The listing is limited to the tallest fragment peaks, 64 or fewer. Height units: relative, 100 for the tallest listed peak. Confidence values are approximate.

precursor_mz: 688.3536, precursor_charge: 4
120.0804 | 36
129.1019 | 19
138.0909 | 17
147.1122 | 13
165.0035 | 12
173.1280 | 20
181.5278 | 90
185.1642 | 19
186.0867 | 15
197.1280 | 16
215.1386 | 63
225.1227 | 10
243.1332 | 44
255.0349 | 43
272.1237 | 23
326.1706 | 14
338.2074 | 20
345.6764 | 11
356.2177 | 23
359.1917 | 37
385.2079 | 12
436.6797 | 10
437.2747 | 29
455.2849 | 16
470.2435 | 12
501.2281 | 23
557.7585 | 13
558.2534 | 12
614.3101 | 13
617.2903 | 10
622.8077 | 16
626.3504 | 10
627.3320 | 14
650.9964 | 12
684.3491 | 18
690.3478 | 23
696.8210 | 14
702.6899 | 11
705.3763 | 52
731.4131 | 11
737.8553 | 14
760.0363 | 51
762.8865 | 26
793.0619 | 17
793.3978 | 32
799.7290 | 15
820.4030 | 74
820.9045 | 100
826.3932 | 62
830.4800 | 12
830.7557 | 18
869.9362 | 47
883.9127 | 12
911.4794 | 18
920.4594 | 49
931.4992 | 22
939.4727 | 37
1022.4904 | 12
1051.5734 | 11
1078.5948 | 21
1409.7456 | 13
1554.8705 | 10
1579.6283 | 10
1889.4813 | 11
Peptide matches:
  EILVGDVGQTVDDPYATFVKMLPDK	99%
Modified residues: none; Molecular formula: C124H196N28O40S; Calculated monoisotopic mass: 2749.3884 Da; Error: -1.1 ppm; Matched intensity: 51%; Precursor neutral mass: 2749.385 Da; Residues the ladder does not order: E1-I2, G5-D6, V7-Q9, P14-A16, T17-F18, K20-L22, P23-D24
Annotated peaks: imm(F) 120.0804 | y1-H2O 129.1019 | y1 147.1122 | a2 215.1386 | b2-H2O 225.1227 | b2 243.1332 | internal VGD 272.1237 | internal LPD 326.1706 | b3-H2O 338.2074 | b3 356.2177 | y3 359.1917 | internal LVGD 385.2079 | b4-H2O 437.2747 | b4 455.2849 | b6 627.3320 | y12 2+ 705.3763 | y6 731.4131 | y13 2+ 762.8865 | y14 2+ 820.4030 | y14 2+ M+1 820.9045 | y7 830.4800 | y15 2+ 869.9362 | b9 911.4794 | y16 2+ 920.4594 | y9 1078.5948 | y12 1409.7456

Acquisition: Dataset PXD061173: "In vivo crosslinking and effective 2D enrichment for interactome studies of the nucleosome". Sample organism: Homo sapiens. The sample: strain: K562; material: whole cells; treatment: in vivo crosslinking with DSBSO; dose: 2 mM DSBSO; extract: DBCO bead affinity enrichment of crosslinked peptides, size exclusion fractionation; fraction: SEC fraction 9. Enzymatic digestion was performed using trypsin. Peptides were fragmented with HCD and the spectra were recorded on Orbitrap Eclipse.